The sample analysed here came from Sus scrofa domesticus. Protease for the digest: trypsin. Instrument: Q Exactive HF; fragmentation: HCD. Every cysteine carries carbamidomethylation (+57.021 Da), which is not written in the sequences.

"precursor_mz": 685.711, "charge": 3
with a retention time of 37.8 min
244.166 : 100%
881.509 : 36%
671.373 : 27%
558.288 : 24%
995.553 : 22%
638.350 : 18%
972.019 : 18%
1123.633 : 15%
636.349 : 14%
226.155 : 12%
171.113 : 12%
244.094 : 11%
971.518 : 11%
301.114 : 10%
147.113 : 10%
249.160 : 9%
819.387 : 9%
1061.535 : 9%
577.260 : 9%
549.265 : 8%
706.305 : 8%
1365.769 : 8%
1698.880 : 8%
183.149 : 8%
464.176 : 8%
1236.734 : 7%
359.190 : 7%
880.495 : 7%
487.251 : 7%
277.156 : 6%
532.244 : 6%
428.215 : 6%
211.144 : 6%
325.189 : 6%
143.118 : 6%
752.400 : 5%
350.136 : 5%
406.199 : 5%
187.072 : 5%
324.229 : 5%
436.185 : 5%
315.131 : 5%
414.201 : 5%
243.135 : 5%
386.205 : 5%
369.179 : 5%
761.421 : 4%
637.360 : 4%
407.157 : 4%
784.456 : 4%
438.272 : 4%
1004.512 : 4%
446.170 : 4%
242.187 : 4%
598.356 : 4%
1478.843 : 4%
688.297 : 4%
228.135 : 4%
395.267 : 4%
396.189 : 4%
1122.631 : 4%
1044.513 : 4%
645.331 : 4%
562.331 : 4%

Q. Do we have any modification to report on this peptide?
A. No reportable modification.

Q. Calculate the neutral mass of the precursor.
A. 2054.111 Da, found by subtracting 1.00728 from the m/z and multiplying the difference by 3.

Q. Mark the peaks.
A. 244.166 y2, 881.509 y8, 671.373 y6, 558.288 y5, 995.553 y9, 638.350 int PIIAQD, 972.019 y18^2+ isotope, 226.155 y2-H2O, 171.113 b2, 244.094 int QD, 971.518 y18^2+, 301.114 int GGGE, 147.113 y1, 249.160 int YI-CO, 819.387 b8, 577.260 b6, 549.265 a6, 1365.769 y12, 183.149 int PI-CO, 1236.734 y11, 359.190 y3, 487.251 y4, 277.156 int YI, 428.215 int IAQD, 211.144 int PI, 325.189 int NPI, 143.118 a2, 350.136 int GEY, 406.199 int EYI, 187.072 int GE, 324.229 int PII, 315.131 int AQD, 414.201 b5, 243.135 int IE, 386.205 a5, 407.157 int GGEY, 784.456 y7, 438.272 int NPII, 242.187 int LK, 1478.843 y13, 228.135 b3, 395.267 int PIIA, 396.189 b5-H2O, 562.331 y10^2+

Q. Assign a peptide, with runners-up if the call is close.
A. IGGGEYIELKNPIIAQDPK
Est. probability: 0.99
Lower-ranked matches: none close

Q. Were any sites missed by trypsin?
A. Number missed: 1, directly after K10.

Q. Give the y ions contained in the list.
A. y1, y2, y3, y4, y5, y6, y7, y8, y9, y10, y11, y12, y13 and y18.

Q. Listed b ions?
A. b2, b3, b5, b6 and b8.

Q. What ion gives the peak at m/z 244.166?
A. The peak at m/z 244.166 is assigned to y2, which represents the last 2 residues (PK), charge 1+.